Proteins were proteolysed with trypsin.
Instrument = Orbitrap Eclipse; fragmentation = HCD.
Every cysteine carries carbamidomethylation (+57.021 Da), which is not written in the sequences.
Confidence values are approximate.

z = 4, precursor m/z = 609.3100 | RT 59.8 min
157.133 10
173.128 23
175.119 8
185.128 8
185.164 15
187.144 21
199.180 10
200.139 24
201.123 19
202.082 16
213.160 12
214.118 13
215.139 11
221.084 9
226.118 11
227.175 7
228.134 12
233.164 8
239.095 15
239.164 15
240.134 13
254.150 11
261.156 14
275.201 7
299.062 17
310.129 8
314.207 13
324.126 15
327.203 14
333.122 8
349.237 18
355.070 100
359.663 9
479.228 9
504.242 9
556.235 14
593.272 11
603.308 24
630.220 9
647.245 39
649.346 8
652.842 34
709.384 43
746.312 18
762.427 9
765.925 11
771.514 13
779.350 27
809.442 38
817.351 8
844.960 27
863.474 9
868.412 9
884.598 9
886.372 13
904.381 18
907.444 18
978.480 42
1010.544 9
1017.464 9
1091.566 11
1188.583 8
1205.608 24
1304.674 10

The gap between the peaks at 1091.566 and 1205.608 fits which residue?
The observed gap, 114.042, agrees with the residue mass of asparagine (N), 114.043.

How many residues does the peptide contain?
A total of 21 residues.

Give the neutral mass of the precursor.
With 1.00728 as the proton mass, (m/z − 1.00728) × 4 = 2433.211 Da.

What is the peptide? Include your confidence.
DKDQCVASILVNIAKWNSMNK (confidence 98%)

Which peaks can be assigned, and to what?
m/z 157.133: internal IA-CO
m/z 173.128: internal SI-CO
m/z 185.128: internal IA
m/z 185.164: internal LV-CO
m/z 199.180: internal IL-CO
m/z 200.139: internal AK
m/z 201.123: internal SI
m/z 202.082: internal NS
m/z 213.160: internal LV
m/z 214.118: internal VN
m/z 226.118: b2-H2O
m/z 227.175: internal IL
m/z 228.134: internal NI
m/z 261.156: y2
m/z 314.207: internal SIL
m/z 324.126: b5++
m/z 327.203: internal LVN
m/z 333.122: internal NSM
m/z 479.228: y4
m/z 593.272: y5
m/z 603.308: y10++
m/z 630.220: b5-NH3
m/z 647.245: b5
m/z 652.842: y11++
m/z 709.384: y12++
m/z 746.312: b6
m/z 765.925: y13++
m/z 779.350: y6
m/z 809.442: y14++
m/z 817.351: b7
m/z 844.960: y15++
m/z 886.372: b8-H2O
m/z 904.381: b8
m/z 907.444: y7
m/z 978.480: y8
m/z 1017.464: b9
m/z 1091.566: y9
m/z 1188.583: y10-NH3
m/z 1205.608: y10
m/z 1304.674: y11
Probable co-eluting peptide: TIEKPPKFVEKGNLEVLLFTLQSKMR (5+, m/z 609.95): y1 175.119, b2 215.139, y5 649.346, y6 762.427, y7 863.474, y8 1010.544